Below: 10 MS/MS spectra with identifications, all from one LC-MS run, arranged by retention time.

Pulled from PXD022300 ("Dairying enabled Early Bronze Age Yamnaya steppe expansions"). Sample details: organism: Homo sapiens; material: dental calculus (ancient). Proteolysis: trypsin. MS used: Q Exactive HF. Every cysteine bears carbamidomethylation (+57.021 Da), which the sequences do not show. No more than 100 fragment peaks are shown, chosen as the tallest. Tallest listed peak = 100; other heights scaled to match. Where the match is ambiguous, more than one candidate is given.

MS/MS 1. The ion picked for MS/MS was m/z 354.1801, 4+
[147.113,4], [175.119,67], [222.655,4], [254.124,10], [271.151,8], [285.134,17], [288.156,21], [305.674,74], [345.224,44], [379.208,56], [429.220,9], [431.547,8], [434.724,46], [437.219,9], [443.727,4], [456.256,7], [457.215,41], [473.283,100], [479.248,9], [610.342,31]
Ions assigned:
  175.119 y1 +R
  345.224 y3 +AV
  473.283 y4 +Q
  610.342 y5 +H
  305.674 y5++
  379.208 y6++ +F
  443.727 y7++ +E
  479.248 y8++ +A
  271.151 b2 +NR
  457.215 b4 +GE
  456.256 y4-NH3
  434.724 y7-H2O++
  254.124 b2-NH3
  429.220 a4
  285.134 internal FH
Candidate sequences:
1) NRGEAEFHQAVR (0.99)
Mods: none; Share of listed intensity explained: 92%; Backbone bonds with an ion: 8 of 11; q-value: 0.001; Measured neutral mass: 1412.691 Da

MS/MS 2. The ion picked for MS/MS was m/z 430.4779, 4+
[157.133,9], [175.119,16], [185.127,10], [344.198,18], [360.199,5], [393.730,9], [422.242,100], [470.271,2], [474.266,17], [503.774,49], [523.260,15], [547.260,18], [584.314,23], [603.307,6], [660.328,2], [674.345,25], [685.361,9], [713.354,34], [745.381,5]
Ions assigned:
  175.119 y1 +R
  344.198 y6++
  393.730 y7++ +V
  422.242 y8++ +G
  503.774 y9++ +Y
  470.271 b4
  584.314 b6 +GG
  713.354 b7 +E
  685.361 a7
Candidate sequences:
1) LRAEGGEYGVTTGRPR (0.90)
Mods: none; Share of listed intensity explained: 70%; Backbone bonds with an ion: 7 of 15; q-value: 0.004; Measured neutral mass: 1717.882 Da

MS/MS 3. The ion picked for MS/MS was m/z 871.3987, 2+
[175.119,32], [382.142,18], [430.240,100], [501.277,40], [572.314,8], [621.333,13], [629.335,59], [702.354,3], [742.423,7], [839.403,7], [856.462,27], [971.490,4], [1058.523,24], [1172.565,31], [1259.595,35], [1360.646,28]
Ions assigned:
  175.119 y1 +R
  430.240 y4 +PSA
  501.277 y5 +A
  572.314 y6 +A
  629.335 y7 +G
  742.423 y8 +L
  856.462 y9 +N
  971.490 y10 +D
  1058.523 y11 +S
  1172.565 y12 +N
  1259.595 y13 +S
  1360.646 y14 +T
  382.142 b3 +YAM[+15.9949]
Candidate sequences:
1) YAM[+15.9949]TSNSDNLGAAPSAR (0.99)
Mods: oxidation on M3; Share of listed intensity explained: 95%; Backbone bonds with an ion: 12 of 16; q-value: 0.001; Measured neutral mass: 1740.783 Da

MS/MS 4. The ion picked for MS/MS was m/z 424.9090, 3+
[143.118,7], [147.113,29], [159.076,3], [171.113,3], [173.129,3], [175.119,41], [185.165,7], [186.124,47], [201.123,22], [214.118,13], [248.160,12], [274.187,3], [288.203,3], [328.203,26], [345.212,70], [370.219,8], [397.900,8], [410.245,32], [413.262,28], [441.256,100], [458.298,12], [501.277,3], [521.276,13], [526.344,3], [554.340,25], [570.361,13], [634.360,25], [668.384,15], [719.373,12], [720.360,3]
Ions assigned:
  147.113 y1 +K
  248.160 y2 +T
  345.212 y3 +P
  458.298 y4 +I
  719.373 y6 +NM[+15.9949]
  370.219 b4
  441.256 b5 +A
  554.340 b6 +L
  668.384 b7 +N
  413.262 a5
  526.344 a6
  214.118 internal AAA
Candidate sequences:
1) ARAAALNM[+15.9949]IPTK (0.99)
Mods: oxidation on M8; Share of listed intensity explained: 55%; Backbone bonds with an ion: 8 of 11; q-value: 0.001; Measured neutral mass: 1271.705 Da

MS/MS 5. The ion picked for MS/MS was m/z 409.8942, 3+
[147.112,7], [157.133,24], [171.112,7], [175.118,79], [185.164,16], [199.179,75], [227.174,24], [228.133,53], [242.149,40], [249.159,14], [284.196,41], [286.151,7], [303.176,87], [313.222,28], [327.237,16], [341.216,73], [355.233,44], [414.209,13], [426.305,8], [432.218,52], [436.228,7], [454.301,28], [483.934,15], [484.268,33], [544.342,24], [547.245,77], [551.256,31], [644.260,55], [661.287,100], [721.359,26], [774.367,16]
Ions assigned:
  175.118 y1 +R
  303.176 y2 +Q
  432.218 y3 +E
  547.245 y4 +D
  661.287 y5 +N
  774.367 y6 +L
  227.174 b2 +II
  284.196 b3 +G
  355.233 b4 +A
  454.301 b5 +V
  286.151 y2-NH3
  414.209 y3-H2O
  644.260 y5-NH3
  199.179 a2
  327.237 a4
  426.305 a5
  171.112 internal IG
  228.133 internal LN
  242.149 internal IGA
  341.216 internal IGAV
Candidate sequences:
1) IIGAVLNDEQR (0.99)
Mods: none; Share of listed intensity explained: 80%; Backbone bonds with an ion: 9 of 10; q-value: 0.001; Measured neutral mass: 1226.661 Da

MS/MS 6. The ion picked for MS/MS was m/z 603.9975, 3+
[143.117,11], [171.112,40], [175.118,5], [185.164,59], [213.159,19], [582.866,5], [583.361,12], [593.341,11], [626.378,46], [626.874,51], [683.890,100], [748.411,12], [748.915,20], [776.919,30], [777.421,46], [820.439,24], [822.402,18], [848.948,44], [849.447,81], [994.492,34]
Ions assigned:
  175.118 y1 +R
  582.866 y10++
  626.378 y11++ +S
  683.890 y12++ +D
  748.411 y13++ +E
  776.919 y14++ +G
  820.439 y15++ +S
  848.948 y16++ +G
  171.112 b2 +LG
  143.117 a2
  185.164 internal IV-CO
  213.159 internal IV
  626.874 y11++ isotope
  748.915 y13++ isotope
  777.421 y14++ isotope
  849.447 y16++ isotope
Candidate sequences:
1) LGSGEDSSQIIVRVPPR (0.99)
Mods: none; Share of listed intensity explained: 89%; Backbone bonds with an ion: 8 of 16; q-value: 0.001; Measured neutral mass: 1808.971 Da

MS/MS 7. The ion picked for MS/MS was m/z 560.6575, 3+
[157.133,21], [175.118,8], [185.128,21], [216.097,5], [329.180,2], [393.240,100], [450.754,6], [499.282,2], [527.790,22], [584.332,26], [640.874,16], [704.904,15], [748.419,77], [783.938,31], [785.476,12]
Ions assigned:
  175.118 y1 +R
  785.476 y6
  393.240 y6++
  450.754 y7++ +D
  499.282 y8++ +P
  527.790 y9++ +G
  584.332 y10++ +L
  640.874 y11++ +L
  704.904 y13++ +GA
  748.419 y14++ +S
  783.938 y15++ +A
  185.128 b2 +IA
  329.180 b4 +SG
  157.133 a2
  216.097 internal ASG
Candidate sequences:
1) IASGALLGPDQRVNLR (0.99)
Mods: none; Share of listed intensity explained: 100%; Backbone bonds with an ion: 11 of 15; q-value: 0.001; Measured neutral mass: 1678.951 Da

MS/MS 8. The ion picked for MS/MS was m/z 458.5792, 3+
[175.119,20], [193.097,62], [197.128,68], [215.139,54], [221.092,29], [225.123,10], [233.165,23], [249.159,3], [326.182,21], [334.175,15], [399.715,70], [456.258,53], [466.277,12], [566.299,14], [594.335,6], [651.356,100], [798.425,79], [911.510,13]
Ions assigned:
  175.119 y1 +R
  466.277 y3 +YK
  594.335 y4 +Q
  651.356 y5 +G
  326.182 y5++
  798.425 y6 +F
  399.715 y6++
  911.510 y7 +L
  456.258 y7++
  566.299 y9++ +GY
  225.123 b2-H2O
  215.139 a2
  193.097 internal GY-CO
  221.092 internal GY
  334.175 internal IGY
Candidate sequences:
1) EIGYLFGQYKR (0.99)
Mods: none; Share of listed intensity explained: 86%; Backbone bonds with an ion: 7 of 10; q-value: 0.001; Measured neutral mass: 1372.716 Da

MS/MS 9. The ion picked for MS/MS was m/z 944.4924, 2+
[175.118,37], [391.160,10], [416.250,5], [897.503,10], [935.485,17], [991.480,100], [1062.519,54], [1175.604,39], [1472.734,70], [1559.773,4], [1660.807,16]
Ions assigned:
  175.118 y1 +R
  991.480 y9
  1062.519 y10 +A
  1175.604 y11 +L
  1472.734 y14 +PAE
  1559.773 y15 +S
  1660.807 y16 +T
  416.250 b4
  897.503 b9
  935.485 precursor-H2O++
Candidate sequences:
1) KVTSPAELAPEAEAFTAR (0.90)
Mods: none; Share of listed intensity explained: 97%; Backbone bonds with an ion: 7 of 17; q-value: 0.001; Measured neutral mass: 1886.970 Da

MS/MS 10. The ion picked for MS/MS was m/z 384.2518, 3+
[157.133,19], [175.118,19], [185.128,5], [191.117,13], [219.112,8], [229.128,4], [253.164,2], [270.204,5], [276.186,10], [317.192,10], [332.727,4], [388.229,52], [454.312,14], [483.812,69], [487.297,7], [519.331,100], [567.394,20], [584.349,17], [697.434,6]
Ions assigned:
  175.118 y1 +R
  317.192 y3 +AA
  388.229 y4 +A
  487.297 y5 +V
  584.349 y6 +P
  697.434 y7 +L
  483.812 y9++ +LR
  519.331 y10++ +A
  185.128 b2 +LA
  454.312 b4 +LR
  567.394 b5 +L
  332.727 b6++ +P
  229.128 y2-NH3
  157.133 a2
Candidate sequences:
1) LALRLPVAAAR (0.99)
Mods: none; Share of listed intensity explained: 90%; Backbone bonds with an ion: 8 of 10; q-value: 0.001; Measured neutral mass: 1149.734 Da